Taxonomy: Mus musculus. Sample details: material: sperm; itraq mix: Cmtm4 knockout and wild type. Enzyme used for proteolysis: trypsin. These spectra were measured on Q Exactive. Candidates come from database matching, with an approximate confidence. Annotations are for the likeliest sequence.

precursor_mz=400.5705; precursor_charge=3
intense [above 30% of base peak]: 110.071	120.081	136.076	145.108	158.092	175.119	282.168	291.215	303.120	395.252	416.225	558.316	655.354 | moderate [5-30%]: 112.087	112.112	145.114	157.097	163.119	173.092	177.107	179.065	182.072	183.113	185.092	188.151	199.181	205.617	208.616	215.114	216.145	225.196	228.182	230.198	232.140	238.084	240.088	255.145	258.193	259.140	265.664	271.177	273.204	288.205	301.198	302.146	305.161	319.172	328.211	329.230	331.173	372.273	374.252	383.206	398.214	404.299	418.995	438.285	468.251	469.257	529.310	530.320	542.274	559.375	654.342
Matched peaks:
ion	m/z
immonium H	110.071
immonium R-NH3	112.087
immonium Y	136.076
cleaved tag	145.108
int PS-CO	157.097
y1-NH3	158.092
y1	175.119
int PS	185.092
y4++	208.616
y2-NH3	215.114
y2	232.140
b1	282.168
y3-NH3	302.146
y3	319.172
b2	395.252
y4-H2O	398.214
y4	416.225
y5	529.310
a3	530.320
b3	558.316
Top candidate: (+144.10)-HIYLLPSGR (secure, 99%)
Elemental formula: C53[13C]3H90N15[15N]O13
Explained intensity: 51%
Taxon: Mus musculus
Observed mass: 1198.690 Da